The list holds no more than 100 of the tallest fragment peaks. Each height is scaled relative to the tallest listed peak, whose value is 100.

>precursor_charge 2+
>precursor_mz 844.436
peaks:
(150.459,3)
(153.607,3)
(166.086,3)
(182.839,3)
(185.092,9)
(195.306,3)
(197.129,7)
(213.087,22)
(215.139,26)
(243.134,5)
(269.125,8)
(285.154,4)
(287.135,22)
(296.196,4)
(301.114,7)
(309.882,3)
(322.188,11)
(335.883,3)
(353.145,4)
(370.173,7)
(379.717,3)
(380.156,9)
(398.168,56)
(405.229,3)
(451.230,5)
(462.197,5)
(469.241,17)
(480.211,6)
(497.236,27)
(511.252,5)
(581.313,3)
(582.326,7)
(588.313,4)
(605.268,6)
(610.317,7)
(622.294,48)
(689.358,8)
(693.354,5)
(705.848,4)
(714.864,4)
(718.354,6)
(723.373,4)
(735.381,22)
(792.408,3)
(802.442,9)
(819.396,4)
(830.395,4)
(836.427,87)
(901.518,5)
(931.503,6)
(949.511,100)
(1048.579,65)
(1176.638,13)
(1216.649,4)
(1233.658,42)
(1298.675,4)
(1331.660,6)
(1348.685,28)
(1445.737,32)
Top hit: ELPDGQVITIGNERF 0.99
Mods: none
Elemental formula: C74H118N20O25
Share of listed intensity explained: 79%
Organism: Caenorhabditis elegans
Measured neutral mass: 1686.857 Da
Order not fixed by the main ion series: E1-L2, G11-N12
Ions assigned:
166.086,y1
185.092,internal-PD-CO
213.087,internal-PD
215.139,a2
243.134,b2
285.154,internal-GQV
301.114,internal-DGQ
322.188,y2
398.168,internal-PDGQ
451.230,y3
497.236,internal-PDGQV
605.268,y5-NH3
610.317,internal-PDGQVI
622.294,y5
714.864,y13-NH3 2+
718.354,y6-NH3
723.373,y13 2+
735.381,y6
819.396,y7-NH3
836.427,y7
931.503,y8-H2O
949.511,y8
1048.579,y9
1176.638,y10
1233.658,y11
1331.660,y12-NH3
1348.685,y12
1445.737,y13

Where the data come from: Organism of origin: Caenorhabditis elegans. Sample conditions: strain: syp-4::ha(ie29); gfp::cosa-1(meIs8); genotype: HA-tagged SYP-4, GFP-tagged COSA-1; material: meiotic nuclei from germline; time: young adult (48 hours after L1); medium: peptone-enriched nematode growth medium with E. coli OP50; treatment: bait: anti-HA antibody (SYP-4::HA); extract: anti-HA immunoprecipitation, in-gel digestion. The protease here was chymotrypsin.